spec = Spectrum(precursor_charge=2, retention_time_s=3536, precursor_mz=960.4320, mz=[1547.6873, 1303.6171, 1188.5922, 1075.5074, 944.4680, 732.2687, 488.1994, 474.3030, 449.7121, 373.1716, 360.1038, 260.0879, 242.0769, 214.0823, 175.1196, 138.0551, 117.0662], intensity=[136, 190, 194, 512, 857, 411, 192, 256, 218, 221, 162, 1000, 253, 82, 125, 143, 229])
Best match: (cam)-SDLDEDIMPEEDIVSR (75%)
Measured neutral mass: 1918.849 Da
Ion assignments:
y1 175.1196
y4 474.3030
y8 944.4680
y9 1075.5074
y10 1188.5922
y11 1303.6171
y13 1547.6873
b2 260.0879
b3 373.1716
b4 488.1994
b6 732.2687
b2-H2O 242.0769
a1 117.0662
internal DED 360.1038

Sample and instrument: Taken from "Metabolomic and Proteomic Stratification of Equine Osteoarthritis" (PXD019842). Sample: Equus caballus. The sample: material: synovial fluid; extract: ProteoMiner depleted. Digestion was done with trypsin. The instrument used was Q Exactive.